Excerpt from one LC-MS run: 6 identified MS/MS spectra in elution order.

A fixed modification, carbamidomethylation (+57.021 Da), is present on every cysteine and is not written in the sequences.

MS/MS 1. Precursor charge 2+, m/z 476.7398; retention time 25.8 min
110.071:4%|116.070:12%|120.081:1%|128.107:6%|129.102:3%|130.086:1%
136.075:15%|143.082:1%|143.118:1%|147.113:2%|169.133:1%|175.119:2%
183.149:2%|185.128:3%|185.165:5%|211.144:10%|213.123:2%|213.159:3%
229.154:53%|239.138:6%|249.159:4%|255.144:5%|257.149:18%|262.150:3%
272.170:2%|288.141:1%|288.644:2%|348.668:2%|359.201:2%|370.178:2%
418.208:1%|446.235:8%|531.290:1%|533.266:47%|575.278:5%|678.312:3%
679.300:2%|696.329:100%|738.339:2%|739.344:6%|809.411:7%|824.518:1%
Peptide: (+42.01)-TLYSSSPR (secure, 99%)
Backbone bonds with an ion: 7 of 7
Marked peaks:
ion	m/z
y1	175.119
y2	272.170
y3	359.201
y4	446.235
y5	533.266
y6	696.329
y6²⁺	348.668
y7	809.411
b2	257.149
y2-NH3	255.144
y6-H2O	678.312
y6-NH3	679.300
b2-H2O	239.138
a1	116.070
a2	229.154
imm. Y	136.075

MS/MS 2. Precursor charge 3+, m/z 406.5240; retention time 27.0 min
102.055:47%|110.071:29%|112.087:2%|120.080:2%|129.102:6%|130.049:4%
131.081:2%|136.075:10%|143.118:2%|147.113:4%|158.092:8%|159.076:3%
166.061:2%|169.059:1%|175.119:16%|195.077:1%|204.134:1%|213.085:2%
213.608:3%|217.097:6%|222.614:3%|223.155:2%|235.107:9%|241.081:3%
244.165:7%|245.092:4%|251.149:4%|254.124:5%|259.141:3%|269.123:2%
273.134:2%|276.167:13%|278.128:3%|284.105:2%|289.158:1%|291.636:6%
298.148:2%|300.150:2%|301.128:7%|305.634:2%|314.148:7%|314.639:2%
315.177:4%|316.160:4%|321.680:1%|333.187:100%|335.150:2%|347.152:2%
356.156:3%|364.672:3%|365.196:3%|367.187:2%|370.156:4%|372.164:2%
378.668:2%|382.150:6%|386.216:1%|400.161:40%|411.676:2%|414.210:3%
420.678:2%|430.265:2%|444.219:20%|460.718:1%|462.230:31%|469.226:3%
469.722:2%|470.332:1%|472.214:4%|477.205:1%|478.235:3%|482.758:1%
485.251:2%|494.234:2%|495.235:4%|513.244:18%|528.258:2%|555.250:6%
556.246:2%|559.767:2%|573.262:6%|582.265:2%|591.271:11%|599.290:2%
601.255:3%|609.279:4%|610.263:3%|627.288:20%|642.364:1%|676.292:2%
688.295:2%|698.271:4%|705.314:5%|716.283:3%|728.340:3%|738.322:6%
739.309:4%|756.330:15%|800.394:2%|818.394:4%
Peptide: (+42.01)-GYHLNEEGTR (secure, 99%)
Backbone bonds with an ion: 9 of 9
Marked peaks:
ion	m/z
y1	175.119
y2	276.167
y3	333.187
y4	462.230
y5	591.271
y6	705.314
y7	818.394
y8²⁺	478.235
y9²⁺	559.767
b3	400.161
b4	513.244
b5	627.288
b5²⁺	314.148
b6	756.330
b6²⁺	378.668
y1-NH3	158.092
y2-NH3	259.141
y3-H2O	315.177
y3-NH3	316.160
y4-H2O	444.219
y4-H2O²⁺	222.614
y5-H2O	573.262
y7-H2O	800.394
y8-H2O²⁺	469.226
y8-NH3²⁺	469.722
b2-H2O	245.092
b3-H2O	382.150
b4-H2O	495.235
b5-H2O	609.279
b5-NH3	610.263
b5-NH3²⁺	305.634
b6-H2O	738.322
b6-NH3	739.309
b6-NH3²⁺	370.156
a2	235.107
a3	372.164
a4	485.251
a5	599.290
a6	728.340
internal-GT-CO	131.081
internal-GT	159.076
internal-HL-CO	223.155
internal-HL	251.149
internal-YH-CO	273.134
internal-YH	301.128
internal-YHL	414.210
internal-HLNE	494.234
internal-YHLN	528.258
imm. E	102.055
imm. H	110.071
imm. R-NH3	112.087
imm. Y	136.075

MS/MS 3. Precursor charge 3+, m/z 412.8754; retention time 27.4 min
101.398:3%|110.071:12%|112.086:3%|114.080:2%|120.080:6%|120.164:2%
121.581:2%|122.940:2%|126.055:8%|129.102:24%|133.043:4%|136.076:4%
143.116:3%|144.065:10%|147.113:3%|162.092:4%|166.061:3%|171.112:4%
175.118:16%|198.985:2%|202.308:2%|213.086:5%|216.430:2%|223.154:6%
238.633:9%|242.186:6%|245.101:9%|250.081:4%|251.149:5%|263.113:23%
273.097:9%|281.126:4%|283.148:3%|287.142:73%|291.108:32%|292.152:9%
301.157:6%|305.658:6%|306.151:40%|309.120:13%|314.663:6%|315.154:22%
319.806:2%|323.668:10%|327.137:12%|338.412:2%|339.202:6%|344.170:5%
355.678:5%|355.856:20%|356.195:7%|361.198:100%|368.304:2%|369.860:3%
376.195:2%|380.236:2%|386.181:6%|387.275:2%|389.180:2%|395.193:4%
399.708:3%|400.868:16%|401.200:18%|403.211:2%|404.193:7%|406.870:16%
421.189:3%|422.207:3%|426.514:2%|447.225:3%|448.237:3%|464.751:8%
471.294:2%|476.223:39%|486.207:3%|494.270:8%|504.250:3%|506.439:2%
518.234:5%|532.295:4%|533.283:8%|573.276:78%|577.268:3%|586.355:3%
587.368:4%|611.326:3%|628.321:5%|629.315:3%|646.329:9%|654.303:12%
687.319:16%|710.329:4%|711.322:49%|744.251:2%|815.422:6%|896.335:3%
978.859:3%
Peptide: (+42.01)-EHIKNPDWR (secure, 99%)
Backbone bonds with an ion: 8 of 8
Marked peaks:
ion	m/z
y1	175.118
y2	361.198
y3	476.223
y4	573.276
y4²⁺	287.142
y5	687.319
y6	815.422
y7²⁺	464.751
y8²⁺	533.283
y8³⁺	355.856
b2	309.120
b3	422.207
b2-H2O	291.108
b3-H2O	404.193
b4-H2O	532.295
b5-H2O	646.329
b5-H2O²⁺	323.668
a1	144.065
a2	281.126
precursor-H2O³⁺	406.870
internal-PD	213.086
internal-HI-CO	223.154
internal-IK	242.186
internal-HI	251.149
imm. H	110.071
imm. R-NH3	112.086

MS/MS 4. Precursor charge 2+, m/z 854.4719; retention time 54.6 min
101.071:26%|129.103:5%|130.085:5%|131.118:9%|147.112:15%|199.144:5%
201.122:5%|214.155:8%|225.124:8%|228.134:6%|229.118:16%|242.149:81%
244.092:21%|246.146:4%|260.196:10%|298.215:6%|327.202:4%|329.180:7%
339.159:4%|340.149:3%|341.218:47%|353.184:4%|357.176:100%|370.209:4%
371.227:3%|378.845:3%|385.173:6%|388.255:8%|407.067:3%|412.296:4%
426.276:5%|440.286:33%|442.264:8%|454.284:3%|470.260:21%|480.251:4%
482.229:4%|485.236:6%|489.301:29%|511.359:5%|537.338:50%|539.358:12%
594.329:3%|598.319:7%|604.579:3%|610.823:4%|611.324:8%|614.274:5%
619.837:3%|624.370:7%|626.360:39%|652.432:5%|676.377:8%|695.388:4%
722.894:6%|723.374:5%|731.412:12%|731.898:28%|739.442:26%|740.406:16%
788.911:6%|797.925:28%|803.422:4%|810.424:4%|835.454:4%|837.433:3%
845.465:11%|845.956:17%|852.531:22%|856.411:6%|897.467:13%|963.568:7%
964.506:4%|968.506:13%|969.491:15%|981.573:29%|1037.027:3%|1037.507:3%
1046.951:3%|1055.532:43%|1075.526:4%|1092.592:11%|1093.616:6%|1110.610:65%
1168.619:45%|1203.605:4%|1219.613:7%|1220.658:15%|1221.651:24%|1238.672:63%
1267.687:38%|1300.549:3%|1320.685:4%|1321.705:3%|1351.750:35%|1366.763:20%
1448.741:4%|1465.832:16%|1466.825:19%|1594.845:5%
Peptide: IQVVVLSASDASPPPVK at M+1 (probable, 90%)
Backbone bonds with an ion: 11 of 16
Marked peaks:
ion	m/z
y1	147.112
y5	537.338
y6	624.370
y9	897.467
y10	968.506
y11	1055.532
y12	1168.619
y14	1366.763
y15	1465.832
b2	242.149
b3	341.218
b4	440.286
b5	539.358
b6	652.432
b13	1267.687
y1-H2O	129.103
y1-NH3	130.085
b2-NH3	225.124
a2	214.155
a5	511.359
precursor-NH3²⁺	845.465
internal-QVV	327.202
internal-ASPP	353.184
internal-VLSA	371.227
imm. Q	101.071
y15 isotope	1466.825

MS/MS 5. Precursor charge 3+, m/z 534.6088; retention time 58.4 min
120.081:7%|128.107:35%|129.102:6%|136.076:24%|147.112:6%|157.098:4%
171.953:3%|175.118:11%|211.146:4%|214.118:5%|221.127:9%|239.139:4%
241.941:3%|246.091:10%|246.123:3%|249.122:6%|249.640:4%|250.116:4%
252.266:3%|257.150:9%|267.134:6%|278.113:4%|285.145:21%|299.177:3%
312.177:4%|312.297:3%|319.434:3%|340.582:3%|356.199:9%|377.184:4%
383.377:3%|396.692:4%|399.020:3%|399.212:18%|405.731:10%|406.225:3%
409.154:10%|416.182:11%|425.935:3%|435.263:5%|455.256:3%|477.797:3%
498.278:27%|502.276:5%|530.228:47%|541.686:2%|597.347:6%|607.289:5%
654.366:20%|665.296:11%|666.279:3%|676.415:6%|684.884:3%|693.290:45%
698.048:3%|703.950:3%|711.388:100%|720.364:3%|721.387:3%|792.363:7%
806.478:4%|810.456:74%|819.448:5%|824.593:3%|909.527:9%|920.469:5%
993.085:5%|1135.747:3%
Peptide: (+42.01)-LEMNYVVGGVVSHR (secure, 99%)
Backbone bonds with an ion: 12 of 13
Marked peaks:
ion	m/z
y1	175.118
y2	312.177
y3	399.212
y4	498.278
y4²⁺	249.640
y5	597.347
y5²⁺	299.177
y6	654.366
y7	711.388
y7²⁺	356.199
y8	810.456
y8²⁺	405.731
y9	909.527
b2	285.145
b3	416.182
b4	530.228
b5	693.290
b6	792.363
b2-H2O	267.134
a1	128.107
a2	257.150
a5	665.296
internal-VG-CO	129.102
internal-VG	157.098
internal-VGG	214.118
internal-MN	246.091
internal-NY	278.113
internal-NYV	377.184
internal-MNY	409.154
imm. Y	136.076

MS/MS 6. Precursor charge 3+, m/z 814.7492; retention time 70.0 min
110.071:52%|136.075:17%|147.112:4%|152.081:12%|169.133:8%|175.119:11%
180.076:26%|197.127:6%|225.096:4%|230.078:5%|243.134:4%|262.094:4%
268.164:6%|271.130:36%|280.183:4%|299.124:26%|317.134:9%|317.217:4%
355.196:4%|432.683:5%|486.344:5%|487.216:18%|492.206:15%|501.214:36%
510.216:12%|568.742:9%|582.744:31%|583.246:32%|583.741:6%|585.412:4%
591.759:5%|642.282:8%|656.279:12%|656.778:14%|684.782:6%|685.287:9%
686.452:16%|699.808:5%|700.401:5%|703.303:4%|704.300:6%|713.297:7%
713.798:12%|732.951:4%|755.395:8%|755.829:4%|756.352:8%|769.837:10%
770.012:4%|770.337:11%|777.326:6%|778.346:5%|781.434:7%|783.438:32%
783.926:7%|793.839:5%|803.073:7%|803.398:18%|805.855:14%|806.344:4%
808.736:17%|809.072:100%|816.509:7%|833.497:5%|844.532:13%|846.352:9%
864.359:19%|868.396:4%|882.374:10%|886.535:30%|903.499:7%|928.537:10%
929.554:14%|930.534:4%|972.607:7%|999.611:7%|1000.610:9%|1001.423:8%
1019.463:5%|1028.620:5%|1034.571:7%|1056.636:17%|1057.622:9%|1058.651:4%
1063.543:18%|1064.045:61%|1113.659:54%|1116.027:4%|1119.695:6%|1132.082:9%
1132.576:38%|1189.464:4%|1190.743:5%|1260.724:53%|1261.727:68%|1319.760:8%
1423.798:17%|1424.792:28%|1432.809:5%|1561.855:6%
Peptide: (+42.01)-HHSDLYSHYFGGLAETVLVVR (probable, 90%)
Backbone bonds with an ion: 13 of 20
Marked peaks:
ion	m/z
y1	175.119
y4	486.344
y5	585.412
y6	686.452
y8	886.535
y9	999.611
y10	1056.636
y11	1113.659
y12	1260.724
y13	1423.798
y19²⁺	1063.543
y20²⁺	1132.082
b1	180.076
b2	317.134
b7	882.374
b8²⁺	510.216
b9²⁺	591.759
b2-H2O	299.124
b6-H2O	777.326
b7-H2O	864.359
b7-H2O²⁺	432.683
b8-H2O	1001.423
b8-H2O²⁺	501.214
b9-H2O²⁺	582.744
b10-H2O²⁺	656.279
b11-H2O²⁺	684.782
b12-H2O²⁺	713.297
b13-H2O²⁺	769.837
a1	152.081
precursor-H2O³⁺	808.736
precursor-NH3³⁺	809.072
internal-HS	225.096
imm. H	110.071
imm. Y	136.075
b9-H2O²⁺ isotope	583.246
b10-H2O²⁺ isotope	656.778
b11-H2O²⁺ isotope	685.287
b12-H2O²⁺ isotope	713.798
b13-H2O²⁺ isotope	770.337
y12 isotope	1261.727
y13 isotope	1424.792

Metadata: Sample organism: Homo sapiens. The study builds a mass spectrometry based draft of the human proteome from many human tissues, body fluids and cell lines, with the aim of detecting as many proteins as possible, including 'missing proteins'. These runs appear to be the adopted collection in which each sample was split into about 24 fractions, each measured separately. Protease used: trypsin. Spectra were acquired by HCD fragmentation.